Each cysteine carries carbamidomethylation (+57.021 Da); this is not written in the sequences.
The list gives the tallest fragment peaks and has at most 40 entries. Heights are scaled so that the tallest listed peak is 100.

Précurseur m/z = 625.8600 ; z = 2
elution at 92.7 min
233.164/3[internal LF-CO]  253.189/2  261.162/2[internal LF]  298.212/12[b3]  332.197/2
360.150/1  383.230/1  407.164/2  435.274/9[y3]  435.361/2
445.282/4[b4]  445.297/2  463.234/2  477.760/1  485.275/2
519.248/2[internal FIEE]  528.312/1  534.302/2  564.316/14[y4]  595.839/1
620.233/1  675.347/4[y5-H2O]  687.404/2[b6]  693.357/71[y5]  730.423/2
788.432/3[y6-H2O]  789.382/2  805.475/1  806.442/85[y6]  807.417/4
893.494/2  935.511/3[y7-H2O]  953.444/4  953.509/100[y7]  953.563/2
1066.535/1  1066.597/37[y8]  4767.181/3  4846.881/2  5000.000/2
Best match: ALLFIEEFLR
Match confidence: possible, 50%
Runners-up: ALIFIEEFLR (possible, 50%)
The I/L forms fit the peaks equally well.
Precursor neutral mass: 1249.705 Da

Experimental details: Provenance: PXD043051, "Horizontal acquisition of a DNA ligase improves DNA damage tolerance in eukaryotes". Biological source: Adineta vaga. Experimental condition: material: whole animal soluble protein extract. The protease used was trypsin. The instrument used was timsTOF Pro.